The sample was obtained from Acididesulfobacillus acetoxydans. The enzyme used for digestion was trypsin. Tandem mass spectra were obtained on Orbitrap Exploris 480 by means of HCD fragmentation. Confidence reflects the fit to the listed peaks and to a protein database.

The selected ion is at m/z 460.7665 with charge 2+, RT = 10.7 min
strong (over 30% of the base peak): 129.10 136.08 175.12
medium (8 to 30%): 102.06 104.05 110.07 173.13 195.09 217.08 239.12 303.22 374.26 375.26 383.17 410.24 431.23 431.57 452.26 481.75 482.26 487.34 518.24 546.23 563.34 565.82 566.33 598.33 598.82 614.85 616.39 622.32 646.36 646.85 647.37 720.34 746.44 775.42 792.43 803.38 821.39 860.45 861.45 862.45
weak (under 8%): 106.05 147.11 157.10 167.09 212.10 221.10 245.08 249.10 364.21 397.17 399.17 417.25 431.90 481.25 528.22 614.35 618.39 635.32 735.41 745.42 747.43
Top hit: KGLFEQAK, high, 90%
Monoisotopic mass: 919.5127 Da
Explained intensity: 19%
Source protein: HTH-type transcriptional regulatory protein TyrR (DEACI_2476, A0A8S0Y3K2)
Observed mass: 919.518 Da
Order taken from the database: F4-A7
Ions assigned:
y1	147.11
y5	622.32
y6	735.41
y7	792.43
y1-H2O	129.10
p-NH3++	452.26
Imm-E	102.06